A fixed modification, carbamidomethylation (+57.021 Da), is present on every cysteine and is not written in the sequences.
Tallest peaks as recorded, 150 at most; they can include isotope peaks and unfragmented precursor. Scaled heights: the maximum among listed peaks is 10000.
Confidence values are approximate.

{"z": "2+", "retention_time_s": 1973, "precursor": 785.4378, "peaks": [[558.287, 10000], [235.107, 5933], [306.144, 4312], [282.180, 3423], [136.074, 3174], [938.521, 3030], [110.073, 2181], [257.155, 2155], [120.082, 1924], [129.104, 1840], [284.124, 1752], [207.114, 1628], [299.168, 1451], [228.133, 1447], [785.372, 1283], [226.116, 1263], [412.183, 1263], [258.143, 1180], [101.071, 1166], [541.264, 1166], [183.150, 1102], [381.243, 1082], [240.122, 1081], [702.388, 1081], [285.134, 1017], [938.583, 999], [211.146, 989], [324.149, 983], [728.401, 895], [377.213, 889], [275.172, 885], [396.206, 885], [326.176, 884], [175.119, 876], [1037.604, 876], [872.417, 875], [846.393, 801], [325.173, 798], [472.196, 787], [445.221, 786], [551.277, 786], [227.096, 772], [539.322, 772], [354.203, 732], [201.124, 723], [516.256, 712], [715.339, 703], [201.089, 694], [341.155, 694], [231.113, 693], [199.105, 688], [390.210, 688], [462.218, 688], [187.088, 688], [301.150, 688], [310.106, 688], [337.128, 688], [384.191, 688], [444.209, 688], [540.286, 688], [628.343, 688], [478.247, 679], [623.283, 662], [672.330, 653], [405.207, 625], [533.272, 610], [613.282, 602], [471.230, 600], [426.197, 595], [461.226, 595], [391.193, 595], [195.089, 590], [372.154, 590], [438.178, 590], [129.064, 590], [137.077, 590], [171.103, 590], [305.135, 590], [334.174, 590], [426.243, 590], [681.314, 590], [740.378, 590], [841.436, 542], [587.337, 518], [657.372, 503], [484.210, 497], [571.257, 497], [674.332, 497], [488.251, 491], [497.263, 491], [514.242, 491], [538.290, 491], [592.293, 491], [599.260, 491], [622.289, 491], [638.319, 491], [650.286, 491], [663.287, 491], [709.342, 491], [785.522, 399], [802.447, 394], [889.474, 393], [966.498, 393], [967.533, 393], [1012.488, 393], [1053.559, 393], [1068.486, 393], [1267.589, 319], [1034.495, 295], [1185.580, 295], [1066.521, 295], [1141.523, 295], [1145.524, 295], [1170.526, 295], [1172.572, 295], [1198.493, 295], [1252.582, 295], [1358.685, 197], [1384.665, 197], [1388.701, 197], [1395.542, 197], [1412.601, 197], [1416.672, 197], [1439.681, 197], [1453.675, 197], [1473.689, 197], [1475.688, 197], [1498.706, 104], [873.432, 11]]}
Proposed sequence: YAAVQVPIAVPADQK
Confidence in the match: 99%
PTMs: none
Calculated monoisotopic mass: 1568.8562 Da
Precursor mass error: +3.1 ppm
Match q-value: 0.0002
Source protein: Calcium binding tyrosine phosphorylation regulated (CABYR, A0A5F9CGG9)
Species: Oryctolagus cuniculus
Residues the ladder does not order: Y1-A2, P7-I8, A9-V10, A12-D13, Q14-K15
Fragment ions:
ion	m/z
immonium Q	101.071
y1-H2O	129.104
immonium Y	136.074
immonium Y isotope	137.077
a2	207.114
b2	235.107
y2-NH3	258.143
y2	275.172
internal PIA	282.180
internal PAD	284.124
b3	306.144
b4	405.207
internal PADQ	412.183
y4-NH3	444.209
y4	461.226
b5	533.272
y5-H2O	540.286
y5-NH3	541.264
y5	558.287
y7	728.401
y9	938.521
y10	1037.604

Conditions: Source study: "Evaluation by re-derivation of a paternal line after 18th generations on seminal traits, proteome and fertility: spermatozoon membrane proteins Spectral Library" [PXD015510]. Species: Oryctolagus cuniculus cuniculus. Conditions of this sample: strain: paternal line R; material: spermatozoa. Proteolytic enzyme: trypsin. MS used: TripleTOF 5600.